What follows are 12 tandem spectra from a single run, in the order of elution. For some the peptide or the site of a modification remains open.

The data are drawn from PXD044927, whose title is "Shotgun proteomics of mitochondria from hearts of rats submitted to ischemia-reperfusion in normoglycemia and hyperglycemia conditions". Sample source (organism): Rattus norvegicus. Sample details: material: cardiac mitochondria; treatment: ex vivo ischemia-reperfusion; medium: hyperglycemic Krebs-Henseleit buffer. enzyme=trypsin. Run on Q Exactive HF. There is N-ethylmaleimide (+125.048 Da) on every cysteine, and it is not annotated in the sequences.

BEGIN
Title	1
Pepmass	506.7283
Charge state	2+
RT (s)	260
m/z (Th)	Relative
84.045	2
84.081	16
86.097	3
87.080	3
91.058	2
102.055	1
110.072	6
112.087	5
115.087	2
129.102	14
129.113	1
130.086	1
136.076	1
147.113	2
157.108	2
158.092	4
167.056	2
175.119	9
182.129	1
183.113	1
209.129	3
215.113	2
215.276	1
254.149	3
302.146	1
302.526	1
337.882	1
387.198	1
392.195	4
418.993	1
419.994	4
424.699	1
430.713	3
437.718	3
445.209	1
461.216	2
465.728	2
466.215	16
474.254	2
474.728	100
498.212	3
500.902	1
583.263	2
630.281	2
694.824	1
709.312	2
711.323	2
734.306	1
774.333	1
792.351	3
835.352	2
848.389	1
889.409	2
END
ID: RM[Oxidation]MMQSGR
Confidence: 70%
Next best: RMMM[Oxidation]QSGR [10%]; RMM[Oxidation]MQSGR [10%]
The doubt is over which residue is modified.
Measured neutral mass: 1011.442 Da
Fragment matches (first sequence): 84.045: imm. Q-NH3, 112.087: imm. R-NH3, 129.113: a1, 157.108: y1-H2O, 158.092: y1-NH3, 175.119: y1, 215.113: y2-NH3, 302.146: y3-NH3, 474.728: p-CH4SO²⁺, 498.212: p-NH3²⁺, 630.281: b5-CH4SO, 709.312: y6, 774.333: b7-CH4SO, 792.351: y7-CH4SO

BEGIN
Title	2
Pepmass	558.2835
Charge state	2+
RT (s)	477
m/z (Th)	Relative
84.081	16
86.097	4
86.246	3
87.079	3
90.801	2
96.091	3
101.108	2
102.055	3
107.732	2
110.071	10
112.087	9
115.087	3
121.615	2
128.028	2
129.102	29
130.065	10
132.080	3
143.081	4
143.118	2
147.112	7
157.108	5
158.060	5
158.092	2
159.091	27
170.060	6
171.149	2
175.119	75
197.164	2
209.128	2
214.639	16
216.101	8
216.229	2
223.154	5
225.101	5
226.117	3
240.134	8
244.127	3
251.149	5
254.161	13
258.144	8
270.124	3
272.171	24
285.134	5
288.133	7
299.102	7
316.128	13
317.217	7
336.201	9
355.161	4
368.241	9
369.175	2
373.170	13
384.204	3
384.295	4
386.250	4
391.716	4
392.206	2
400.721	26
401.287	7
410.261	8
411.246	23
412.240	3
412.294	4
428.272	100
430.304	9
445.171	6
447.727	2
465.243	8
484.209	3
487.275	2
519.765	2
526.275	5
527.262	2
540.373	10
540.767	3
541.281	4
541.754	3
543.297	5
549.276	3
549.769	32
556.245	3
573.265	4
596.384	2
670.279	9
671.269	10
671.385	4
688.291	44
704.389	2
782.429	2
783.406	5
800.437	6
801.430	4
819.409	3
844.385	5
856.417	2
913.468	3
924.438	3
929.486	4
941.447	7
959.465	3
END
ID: WEEKDPRR
Confidence: 99%
Matched intensity: 64%
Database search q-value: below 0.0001
From protein: NADH dehydrogenase [ubiquinone] 1 alpha subcomplex subunit 8 (Ndufa8, F7EXQ7)
Measured neutral mass: 1114.552 Da
Residues the ladder does not order: P6-R7
Fragment matches: 84.081: imm. K-NH3, 101.108: imm. K, 102.055: imm. E, 112.087: imm. R-NH3, 157.108: y1-H2O, 158.092: y1-NH3, 159.091: imm. W, 175.119: y1, 240.134: int EK-H2O, 244.127: int KD, 254.161: int PR, 258.144: int EK, 288.133: a2, 316.128: b2, 336.201: y5²⁺, 355.161: int EKD-H2O, 373.170: int EKD, 391.716: y6-H2O²⁺, 392.206: y6-NH3²⁺, 400.721: y6²⁺, 410.261: y3-H2O, 411.246: y3-NH3, 428.272: y3, 445.171: b3, 465.243: y7²⁺, 526.275: y4-NH3, 543.297: y4, 549.276: p-H2O²⁺, 549.769: p-NH3²⁺, 573.265: b4, 670.279: b5-H2O, 671.269: b5-NH3, 688.291: b5, 782.429: y6-H2O, 783.406: y6-NH3, 800.437: y6, 929.486: y7, 941.447: b7

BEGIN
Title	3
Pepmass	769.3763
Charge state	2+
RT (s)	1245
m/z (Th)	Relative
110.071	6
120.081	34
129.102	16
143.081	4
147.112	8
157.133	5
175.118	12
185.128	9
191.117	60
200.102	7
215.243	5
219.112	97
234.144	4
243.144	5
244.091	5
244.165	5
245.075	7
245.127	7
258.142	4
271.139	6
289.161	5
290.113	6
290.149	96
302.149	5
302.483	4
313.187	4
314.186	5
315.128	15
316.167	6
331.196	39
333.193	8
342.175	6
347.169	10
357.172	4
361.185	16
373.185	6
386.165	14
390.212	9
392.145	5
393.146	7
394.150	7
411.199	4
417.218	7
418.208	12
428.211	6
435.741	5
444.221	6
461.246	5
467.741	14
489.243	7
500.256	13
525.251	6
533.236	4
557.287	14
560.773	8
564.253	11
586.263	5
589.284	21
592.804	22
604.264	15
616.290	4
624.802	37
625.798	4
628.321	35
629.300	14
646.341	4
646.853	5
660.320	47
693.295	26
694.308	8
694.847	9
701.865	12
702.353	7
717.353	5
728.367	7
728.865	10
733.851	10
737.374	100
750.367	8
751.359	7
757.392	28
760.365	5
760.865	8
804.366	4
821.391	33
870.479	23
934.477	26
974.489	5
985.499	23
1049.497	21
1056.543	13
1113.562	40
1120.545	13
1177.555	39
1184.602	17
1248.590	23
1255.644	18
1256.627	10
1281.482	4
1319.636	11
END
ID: AFAAGADIKEM[Oxidation]QNR
Confidence: 99%
Matched intensity: 78%
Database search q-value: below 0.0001
From protein: Enoyl-CoA hydratase, mitochondrial (Echs1, P14604)
Measured neutral mass: 1536.738 Da
Residues the ladder does not order: none
Fragment matches: 120.081: imm. F, 143.081: int AA, 175.118: y1, 191.117: a2, 200.102: int AAG, 219.112: b2, 244.091: int GAD, 258.142: int KE, 271.139: int AAGA, 289.161: y2, 290.149: b3, 315.128: int AGAD, 333.193: a4, 347.169: int FAAG, 361.185: b4, 390.212: a5, 417.218: y3, 418.208: b5, 435.741: y7-CH4SO²⁺, 461.246: a6, 467.741: y7²⁺, 489.243: b6, 500.256: y4-CH4SO, 525.251: y8²⁺, 533.236: int KEM[Oxidation]Q, 557.287: y10-CH4SO²⁺, 560.773: y9²⁺, 564.253: y4, 586.263: b7-H2O, 589.284: y10²⁺, 592.804: y11-CH4SO²⁺, 604.264: b7, 616.290: b12-H2O²⁺, 624.802: y11²⁺, 628.321: y12-CH4SO²⁺, 629.300: y5-CH4SO, 660.320: y12²⁺, 693.295: y5, 717.353: b8, 733.851: y13²⁺, 737.374: p-CH4SO²⁺, 757.392: y6-CH4SO, 760.365: p-H2O²⁺, 760.865: p-NH3²⁺, 804.366: y6-NH3, 821.391: y6, 870.479: y7-CH4SO, 934.477: y7, 974.489: b10, 985.499: y8-CH4SO, 1049.497: y8, 1056.543: y9-CH4SO, 1113.562: y10-CH4SO, 1120.545: y9, 1177.555: y10, 1184.602: y11-CH4SO, 1248.590: y11, 1319.636: y12

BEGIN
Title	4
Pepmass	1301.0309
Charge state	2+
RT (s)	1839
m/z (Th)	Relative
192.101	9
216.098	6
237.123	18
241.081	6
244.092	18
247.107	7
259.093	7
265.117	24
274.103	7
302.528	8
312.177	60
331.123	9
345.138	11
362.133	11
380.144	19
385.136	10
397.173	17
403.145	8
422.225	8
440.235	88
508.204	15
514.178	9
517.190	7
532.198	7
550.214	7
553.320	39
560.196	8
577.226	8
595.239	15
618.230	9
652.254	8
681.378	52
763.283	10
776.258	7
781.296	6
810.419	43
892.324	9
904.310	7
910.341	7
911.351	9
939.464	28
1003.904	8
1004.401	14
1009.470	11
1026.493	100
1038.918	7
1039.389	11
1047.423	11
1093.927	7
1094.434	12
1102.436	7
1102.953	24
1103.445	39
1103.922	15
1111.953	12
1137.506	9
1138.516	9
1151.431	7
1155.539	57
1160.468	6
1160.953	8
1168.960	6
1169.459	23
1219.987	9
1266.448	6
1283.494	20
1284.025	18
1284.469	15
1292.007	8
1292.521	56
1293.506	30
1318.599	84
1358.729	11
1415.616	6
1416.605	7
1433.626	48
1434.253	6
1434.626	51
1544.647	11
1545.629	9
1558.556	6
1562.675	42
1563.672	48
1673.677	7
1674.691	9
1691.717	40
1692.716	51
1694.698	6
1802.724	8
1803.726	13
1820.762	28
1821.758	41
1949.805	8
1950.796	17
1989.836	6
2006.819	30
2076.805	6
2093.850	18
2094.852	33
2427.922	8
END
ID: YTDQSGEEEEDYESEEQIQHR
Confidence: 99%
Matched intensity: 79%
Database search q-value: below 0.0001
Measured neutral mass: 2600.047 Da
Residues the ladder does not order: Y1-T2, H20-R21
Fragment matches: 216.098: int QS, 237.123: a2, 241.081: int EE-H2O, 244.092: int DQ, 247.107: b2-H2O, 259.093: int EE, 265.117: b2, 274.103: int SGE, 312.177: y2, 331.123: int DQS, 345.138: int TDQ, 362.133: b3-H2O, 380.144: b3, 403.145: int SGEE, 422.225: y3-H2O, 440.235: y3, 508.204: b4, 553.320: y4, 577.226: b5-H2O, 595.239: b5, 652.254: b6, 681.378: y5, 763.283: b7-H2O, 781.296: b7, 810.419: y6, 892.324: b8-H2O, 910.341: b8, 939.464: y7, 1003.904: y16²⁺, 1004.401: y16²⁺ 13C, 1009.470: y8-NH3, 1026.493: y8, 1038.918: y17-NH3²⁺, 1039.389: b9, 1047.423: y17²⁺, 1102.436: y18-H2O²⁺, 1102.953: y18-NH3²⁺, 1138.516: y9-NH3, 1155.539: y9, 1160.468: y19-NH3²⁺, 1168.960: y19²⁺, 1292.007: p-H2O²⁺, 1292.521: p-NH3²⁺, 1318.599: y10, 1415.616: y11-H2O, 1416.605: y11-NH3, 1433.626: y11, 1434.626: y11 13C, 1544.647: y12-H2O, 1545.629: y12-NH3, 1562.675: y12, 1563.672: y12 13C, 1673.677: y13-H2O, 1674.691: y13-NH3, 1691.717: y13, 1692.716: y13 13C, 1802.724: y14-H2O, 1803.726: y14-NH3, 1820.762: y14, 1821.758: y14 13C, 1949.805: y15, 1950.796: y15 13C, 2006.819: y16, 2076.805: y17-NH3, 2093.850: y17, 2094.852: y17 13C

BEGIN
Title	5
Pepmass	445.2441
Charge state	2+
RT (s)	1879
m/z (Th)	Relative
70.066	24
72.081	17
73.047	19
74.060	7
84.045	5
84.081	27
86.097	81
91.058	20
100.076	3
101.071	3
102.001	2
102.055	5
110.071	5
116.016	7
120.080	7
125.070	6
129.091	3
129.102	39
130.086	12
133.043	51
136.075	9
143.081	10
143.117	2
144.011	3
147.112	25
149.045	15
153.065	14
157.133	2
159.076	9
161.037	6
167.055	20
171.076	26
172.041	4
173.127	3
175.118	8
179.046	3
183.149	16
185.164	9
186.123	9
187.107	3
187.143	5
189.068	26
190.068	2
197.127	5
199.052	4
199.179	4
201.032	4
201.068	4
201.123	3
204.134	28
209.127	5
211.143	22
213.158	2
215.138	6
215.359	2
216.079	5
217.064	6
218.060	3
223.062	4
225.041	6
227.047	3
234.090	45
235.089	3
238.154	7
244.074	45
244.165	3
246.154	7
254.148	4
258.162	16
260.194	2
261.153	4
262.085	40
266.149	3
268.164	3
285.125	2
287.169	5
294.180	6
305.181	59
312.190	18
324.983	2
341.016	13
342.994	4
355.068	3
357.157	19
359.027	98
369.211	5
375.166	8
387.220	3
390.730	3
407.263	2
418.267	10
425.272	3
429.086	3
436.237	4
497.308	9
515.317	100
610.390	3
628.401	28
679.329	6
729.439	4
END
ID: TVSVKCK
Confidence: 80%
Measured neutral mass: 888.474 Da
Fragment matches: 72.081: imm. V, 74.060: a1, 84.081: imm. K-NH3, 129.102: y1-H2O, 130.086: y1-NH3, 147.112: y1, 173.127: a2, 201.123: b2, 258.162: b5²⁺, 357.157: y2-H2O, 369.211: b4-H2O, 375.166: y2, 387.220: b4, 436.237: p-H2O²⁺, 497.308: b5-H2O, 515.317: b5

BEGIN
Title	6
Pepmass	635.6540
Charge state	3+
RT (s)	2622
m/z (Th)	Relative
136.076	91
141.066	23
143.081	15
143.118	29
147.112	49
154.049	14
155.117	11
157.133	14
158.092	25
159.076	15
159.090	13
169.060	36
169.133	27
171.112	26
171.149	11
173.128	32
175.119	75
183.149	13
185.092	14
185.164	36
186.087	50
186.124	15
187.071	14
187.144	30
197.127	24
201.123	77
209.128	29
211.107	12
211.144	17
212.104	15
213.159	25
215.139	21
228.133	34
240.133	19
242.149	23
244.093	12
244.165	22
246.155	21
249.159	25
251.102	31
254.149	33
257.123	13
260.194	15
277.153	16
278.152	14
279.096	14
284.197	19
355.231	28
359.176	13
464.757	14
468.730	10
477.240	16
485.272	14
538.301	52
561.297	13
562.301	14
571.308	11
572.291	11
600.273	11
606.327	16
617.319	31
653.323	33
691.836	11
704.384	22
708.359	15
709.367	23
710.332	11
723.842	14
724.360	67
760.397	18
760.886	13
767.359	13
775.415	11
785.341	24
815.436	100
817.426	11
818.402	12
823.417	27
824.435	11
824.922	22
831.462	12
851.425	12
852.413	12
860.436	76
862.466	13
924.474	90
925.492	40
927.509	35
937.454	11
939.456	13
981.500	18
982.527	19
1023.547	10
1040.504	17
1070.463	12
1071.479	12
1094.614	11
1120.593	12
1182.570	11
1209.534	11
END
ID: GQAEDRQPVTVADYISR
Confidence: 99%
Matched intensity: 31%
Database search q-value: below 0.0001
From protein: RNA-binding protein FXR1 (Fxr1, A0ABK0M4P6)
Measured neutral mass: 1903.940 Da
Residues the ladder does not order: G1-Q2, D5-Q7, Y14-S16
Fragment matches: 136.076: imm. Y, 158.092: a2, 169.060: b2-NH3, 175.119: y1, 186.087: b2, 257.123: b3, 538.301: y4, 653.323: y5, 724.360: y6, 760.397: y13²⁺, 785.341: b7, 823.417: y7, 824.922: y14²⁺, 851.425: y15-H2O²⁺, 860.436: y15²⁺, 924.474: y8, 1023.547: y9, 1120.593: y10

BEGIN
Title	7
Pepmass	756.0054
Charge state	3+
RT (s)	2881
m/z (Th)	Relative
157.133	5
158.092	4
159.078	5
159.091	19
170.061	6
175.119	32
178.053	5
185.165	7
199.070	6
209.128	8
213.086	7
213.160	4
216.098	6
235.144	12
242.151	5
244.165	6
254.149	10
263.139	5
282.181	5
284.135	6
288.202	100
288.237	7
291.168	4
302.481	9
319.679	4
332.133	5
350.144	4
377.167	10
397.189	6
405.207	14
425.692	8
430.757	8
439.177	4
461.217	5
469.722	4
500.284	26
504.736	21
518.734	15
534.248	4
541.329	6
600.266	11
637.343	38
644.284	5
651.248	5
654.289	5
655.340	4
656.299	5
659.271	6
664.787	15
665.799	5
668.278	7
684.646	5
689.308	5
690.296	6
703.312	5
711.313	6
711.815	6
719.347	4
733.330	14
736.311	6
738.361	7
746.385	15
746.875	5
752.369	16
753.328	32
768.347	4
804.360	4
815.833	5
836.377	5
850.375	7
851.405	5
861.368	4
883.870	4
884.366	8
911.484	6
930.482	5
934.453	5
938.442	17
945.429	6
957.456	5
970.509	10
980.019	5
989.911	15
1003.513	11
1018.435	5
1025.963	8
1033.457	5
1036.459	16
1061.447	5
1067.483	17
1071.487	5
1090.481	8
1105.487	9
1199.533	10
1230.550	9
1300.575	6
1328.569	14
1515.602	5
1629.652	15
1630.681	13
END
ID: SQHERDPWYEWDHPDLR
Confidence: 99%
Matched intensity: 52%
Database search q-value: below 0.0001
Measured neutral mass: 2264.994 Da
Residues the ladder does not order: S1-Q2, H3-D6, P14-D15
Fragment matches: 158.092: y1-NH3, 159.091: imm. W, 175.119: y1, 199.070: b2-NH3, 213.086: int DP, 216.098: b2, 288.202: y2, 350.144: int DHP, 377.167: b6²⁺, 425.692: b7²⁺, 461.217: y7-NH3²⁺, 500.284: y4, 518.734: b8²⁺, 534.248: y8²⁺, 600.266: b9²⁺, 637.343: y5, 664.787: b10²⁺, 752.369: y6, 753.328: b6, 850.375: b7, 883.870: b13²⁺, 884.366: b13²⁺ 13C, 938.442: y7, 989.911: b15²⁺, 1025.963: y15²⁺, 1036.459: b8, 1067.483: y8, 1199.533: b9, 1230.550: y9, 1300.575: a10, 1328.569: b10

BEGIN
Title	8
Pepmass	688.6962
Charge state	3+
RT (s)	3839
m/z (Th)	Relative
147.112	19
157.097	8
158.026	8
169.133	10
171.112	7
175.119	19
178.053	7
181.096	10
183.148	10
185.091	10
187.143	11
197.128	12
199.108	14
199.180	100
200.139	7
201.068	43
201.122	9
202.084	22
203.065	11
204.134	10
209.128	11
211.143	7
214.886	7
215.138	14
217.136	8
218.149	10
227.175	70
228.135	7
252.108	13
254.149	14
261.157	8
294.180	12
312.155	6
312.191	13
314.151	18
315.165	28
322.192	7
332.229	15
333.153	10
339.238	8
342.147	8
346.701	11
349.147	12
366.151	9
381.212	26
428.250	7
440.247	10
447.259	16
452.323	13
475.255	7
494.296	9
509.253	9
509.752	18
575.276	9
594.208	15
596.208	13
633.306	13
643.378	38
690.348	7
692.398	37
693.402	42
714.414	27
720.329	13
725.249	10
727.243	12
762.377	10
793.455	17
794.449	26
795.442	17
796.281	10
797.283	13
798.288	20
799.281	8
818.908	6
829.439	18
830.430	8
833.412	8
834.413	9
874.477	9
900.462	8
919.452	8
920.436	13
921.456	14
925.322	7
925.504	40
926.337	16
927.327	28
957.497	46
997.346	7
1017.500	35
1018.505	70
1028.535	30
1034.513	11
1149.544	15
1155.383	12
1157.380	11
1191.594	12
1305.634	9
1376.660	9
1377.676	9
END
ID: LLSNLFANYAGADAPVDKGK
Confidence: 99%
Matched intensity: 33%
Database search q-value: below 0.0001
From protein: Myosin-7 (Myh7, P02564)
Measured neutral mass: 2063.067 Da
Residues the ladder does not order: S3-N4, P15-V16
Fragment matches: 147.112: y1, 199.180: a2, 204.134: y2, 227.175: b2, 312.155: int PVD, 315.165: int LSN, 322.192: y6²⁺, 332.229: y3, 333.153: int FAN, 349.147: int ANY, 428.250: b4, 440.247: int PVDK, 447.259: y4, 643.378: y6, 714.414: y7, 762.377: y15²⁺, 818.908: y16²⁺, 829.439: y8, 900.462: y9, 919.452: y18²⁺, 957.497: y10, 1028.535: y11, 1191.594: y12, 1305.634: y13, 1376.660: y14

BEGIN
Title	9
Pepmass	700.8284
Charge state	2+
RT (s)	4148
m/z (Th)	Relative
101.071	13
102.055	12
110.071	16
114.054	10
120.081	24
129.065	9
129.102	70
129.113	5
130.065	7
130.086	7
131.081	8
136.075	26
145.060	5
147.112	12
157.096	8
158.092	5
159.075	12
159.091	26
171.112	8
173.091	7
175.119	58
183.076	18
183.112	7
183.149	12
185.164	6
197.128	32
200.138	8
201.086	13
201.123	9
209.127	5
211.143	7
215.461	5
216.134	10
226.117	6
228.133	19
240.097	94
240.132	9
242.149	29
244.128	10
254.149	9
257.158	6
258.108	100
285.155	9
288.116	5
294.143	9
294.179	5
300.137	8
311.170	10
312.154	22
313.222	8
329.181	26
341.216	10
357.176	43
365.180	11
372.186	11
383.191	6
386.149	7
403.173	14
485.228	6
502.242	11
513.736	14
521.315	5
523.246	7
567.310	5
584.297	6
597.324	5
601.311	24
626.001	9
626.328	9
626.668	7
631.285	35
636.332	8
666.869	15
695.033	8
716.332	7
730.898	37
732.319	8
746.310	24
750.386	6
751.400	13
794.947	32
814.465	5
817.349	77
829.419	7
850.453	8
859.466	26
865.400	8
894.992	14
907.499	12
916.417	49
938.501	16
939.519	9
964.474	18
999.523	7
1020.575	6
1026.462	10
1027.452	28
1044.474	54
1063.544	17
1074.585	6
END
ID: [Acetyl]-ASGVQVADEVCR
Confidence: 99%
Matched intensity: 54%
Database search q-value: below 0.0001
Measured neutral mass: 1399.642 Da
Residues the ladder does not order: none
Fragment matches: 101.071: imm. Q, 102.055: imm. E, 114.054: b1, 129.102: int GV-CO, 129.113: imm. R, 145.060: int SG, 157.096: int GV, 158.092: y1-NH3, 171.112: int VA, 173.091: a2, 175.119: y1, 183.076: b2-H2O, 200.138: int VQ-CO, 201.086: b2, 226.117: int SGV-H2O, 228.133: int VQ, 240.097: b3-H2O, 244.128: int SGV, 258.108: b3, 285.155: int GVQ, 329.181: a4, 357.176: b4, 372.186: int SGVQ, 386.149: y2-NH3, 403.173: y2, 502.242: y3, 513.736: y8-H2O²⁺, 584.297: b6, 631.285: y4, 746.310: y5, 817.349: y6, 916.417: y7, 1026.462: y8-H2O, 1027.452: y8-NH3, 1044.474: y8

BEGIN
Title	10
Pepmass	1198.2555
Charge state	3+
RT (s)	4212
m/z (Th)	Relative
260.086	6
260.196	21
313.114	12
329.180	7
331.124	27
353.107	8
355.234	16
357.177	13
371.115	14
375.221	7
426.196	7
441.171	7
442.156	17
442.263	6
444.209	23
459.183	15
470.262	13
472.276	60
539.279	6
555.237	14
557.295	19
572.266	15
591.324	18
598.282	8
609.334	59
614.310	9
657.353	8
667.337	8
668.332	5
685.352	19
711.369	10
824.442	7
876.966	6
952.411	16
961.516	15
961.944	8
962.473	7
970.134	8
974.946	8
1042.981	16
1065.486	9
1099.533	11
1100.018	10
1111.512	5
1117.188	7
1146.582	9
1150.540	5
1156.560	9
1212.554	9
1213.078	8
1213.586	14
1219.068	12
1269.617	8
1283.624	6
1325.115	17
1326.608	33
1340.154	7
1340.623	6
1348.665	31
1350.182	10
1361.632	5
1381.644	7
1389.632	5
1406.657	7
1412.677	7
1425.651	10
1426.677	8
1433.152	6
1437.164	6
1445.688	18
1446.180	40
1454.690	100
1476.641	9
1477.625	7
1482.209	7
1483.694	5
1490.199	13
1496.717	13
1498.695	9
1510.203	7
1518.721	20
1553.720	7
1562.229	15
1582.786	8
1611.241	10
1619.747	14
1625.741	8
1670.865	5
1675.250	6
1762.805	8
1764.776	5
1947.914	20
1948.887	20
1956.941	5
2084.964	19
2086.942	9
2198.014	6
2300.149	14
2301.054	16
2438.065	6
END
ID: LLQDSGAPDGTLNIIHGQHEAVNFICDHPDIK
Confidence: 99%
Matched intensity: 66%
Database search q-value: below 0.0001
From protein: Methylmalonate-semialdehyde/malonate-semialdehyde dehydrogenase [acylating], mitochondrial (Aldh6a1, Q02253)
Measured neutral mass: 3591.745 Da
Residues the ladder does not order: L1-Q3, P8-D9, G10-T11, N13-I14, G17-Q18, C26-D27, I31-K32
Fragment matches: 260.086: int DSG, 260.196: y2, 313.114: int QDS-H2O, 329.180: int TLN, 331.124: int QDS, 355.234: b3, 357.177: int LQD, 375.221: y3, 442.263: a4, 470.262: b4, 472.276: y4, 539.279: b5-H2O, 557.295: b5, 591.324: y5-H2O, 598.282: y9-NH3²⁺, 609.334: y5, 614.310: b6, 657.353: a7, 667.337: b7-H2O, 668.332: b7-NH3, 685.352: b7, 952.411: y7, 1042.981: y17²⁺, 1065.486: y8, 1099.533: y18²⁺, 1212.554: y9, 1213.078: y20²⁺, 1213.586: y20²⁺ 13C, 1269.617: y21²⁺, 1326.608: y10, 1340.154: y23-NH3²⁺, 1348.665: y23²⁺, 1425.651: y11, 1426.677: b26-NH3²⁺, 1445.688: y25-H2O²⁺, 1446.180: y25-NH3²⁺, 1454.690: y25²⁺, 1483.694: b27-H2O²⁺, 1490.199: y26²⁺, 1496.717: y12, 1510.203: y27-NH3²⁺, 1518.721: y27²⁺, 1553.720: y28-NH3²⁺, 1562.229: y28²⁺, 1611.241: y29-NH3²⁺, 1619.747: y29²⁺, 1625.741: y13, 1675.250: y30-NH3²⁺, 1762.805: y14, 1947.914: y16, 2084.964: y17, 2198.014: y18

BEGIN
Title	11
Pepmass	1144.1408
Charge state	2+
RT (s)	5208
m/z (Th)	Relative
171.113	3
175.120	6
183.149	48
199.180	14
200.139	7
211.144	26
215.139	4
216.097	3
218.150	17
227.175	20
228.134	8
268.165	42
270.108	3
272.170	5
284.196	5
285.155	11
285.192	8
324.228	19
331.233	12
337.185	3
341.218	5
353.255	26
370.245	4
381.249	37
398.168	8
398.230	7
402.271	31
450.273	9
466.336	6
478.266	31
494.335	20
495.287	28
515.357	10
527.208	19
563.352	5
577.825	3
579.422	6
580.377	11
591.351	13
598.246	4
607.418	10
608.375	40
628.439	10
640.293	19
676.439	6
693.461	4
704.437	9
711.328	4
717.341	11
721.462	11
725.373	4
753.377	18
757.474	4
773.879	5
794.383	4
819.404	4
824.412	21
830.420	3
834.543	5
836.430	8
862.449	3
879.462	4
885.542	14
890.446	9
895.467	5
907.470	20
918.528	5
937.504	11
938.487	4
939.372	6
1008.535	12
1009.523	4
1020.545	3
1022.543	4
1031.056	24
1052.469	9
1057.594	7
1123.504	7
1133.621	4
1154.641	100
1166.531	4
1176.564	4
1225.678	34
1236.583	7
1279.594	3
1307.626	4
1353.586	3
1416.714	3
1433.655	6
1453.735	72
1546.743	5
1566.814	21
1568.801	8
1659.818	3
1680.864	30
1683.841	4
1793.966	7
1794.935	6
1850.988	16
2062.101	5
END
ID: LLPIGLNICAPGDQELIALAK
Confidence: 99%
Matched intensity: 64%
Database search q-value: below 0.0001
From protein: Ryanodine receptor 2 (Ryr2, B0LPN4)
Measured neutral mass: 2286.267 Da
Residues the ladder does not order: I4-G5, G12-D13, A20-K21
Fragment matches: 171.113: int IG, 183.149: int LP-CO, 199.180: a2, 200.139: y2-H2O, 211.144: int LP, 218.150: y2, 227.175: b2, 228.134: int LN, 268.165: int PIG, 270.108: int PGD, 284.196: int IGL, 285.155: int GLN, 324.228: b3, 331.233: y3, 341.218: int LNI, 381.249: int LPIG, 398.168: int PGDQ, 402.271: y4, 466.336: a5, 494.335: b5, 515.357: y5, 527.208: int PGDQE, 577.825: y11²⁺, 579.422: a6, 607.418: b6, 608.375: int PIGLNI, 628.439: y6, 640.293: int PGDQEL, 693.461: a7, 704.437: b7-NH3, 721.462: b7, 757.474: y7, 834.543: b8, 885.542: y8, 1022.543: y19-NH3²⁺, 1031.056: y19²⁺, 1057.594: y10, 1154.641: y11, 1225.678: y12, 1453.735: y13, 1566.814: y14, 1680.864: y15

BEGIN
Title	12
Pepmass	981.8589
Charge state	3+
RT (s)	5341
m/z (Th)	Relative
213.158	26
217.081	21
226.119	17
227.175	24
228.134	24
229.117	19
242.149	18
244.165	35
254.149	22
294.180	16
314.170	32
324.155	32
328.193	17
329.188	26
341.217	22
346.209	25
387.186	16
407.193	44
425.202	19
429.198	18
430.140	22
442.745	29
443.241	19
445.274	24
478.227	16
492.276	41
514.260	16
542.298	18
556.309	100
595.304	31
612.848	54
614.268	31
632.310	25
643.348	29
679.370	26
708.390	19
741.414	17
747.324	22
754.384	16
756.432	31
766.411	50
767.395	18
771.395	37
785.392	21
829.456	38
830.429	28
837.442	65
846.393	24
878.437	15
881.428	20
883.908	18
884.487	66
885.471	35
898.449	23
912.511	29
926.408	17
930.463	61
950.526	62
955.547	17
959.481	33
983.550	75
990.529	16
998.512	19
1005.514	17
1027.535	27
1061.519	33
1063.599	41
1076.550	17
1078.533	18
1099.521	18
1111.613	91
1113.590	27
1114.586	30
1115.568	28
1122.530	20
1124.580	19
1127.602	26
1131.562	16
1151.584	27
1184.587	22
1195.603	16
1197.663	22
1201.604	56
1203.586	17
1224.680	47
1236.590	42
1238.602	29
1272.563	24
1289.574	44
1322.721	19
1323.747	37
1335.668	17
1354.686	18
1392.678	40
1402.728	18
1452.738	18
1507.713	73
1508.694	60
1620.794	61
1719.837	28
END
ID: IGRSEVELVQIVIDGVNYLVDCEKK
Confidence: 99%
Matched intensity: 35%
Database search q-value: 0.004
From protein: Creatine kinase S-type, mitochondrial (Ckmt2, P09605)
Measured neutral mass: 2942.555 Da
Residues the ladder does not order: I1-V6, C22-K25
Fragment matches: 341.217: int LVQ, 442.745: b8²⁺, 492.276: b9²⁺, 556.309: b10²⁺, 612.848: b11²⁺, 632.310: y4, 747.324: y5, 754.384: b7-NH3, 771.395: b7, 846.393: y6, 884.487: b8, 955.547: a9, 959.481: y7, 983.550: b9, 1111.613: b10, 1122.530: y8, 1151.584: y19²⁺, 1224.680: b11, 1236.590: y9, 1323.747: b12, 1335.668: y10, 1392.678: y11, 1507.713: y12, 1620.794: y13, 1719.837: y14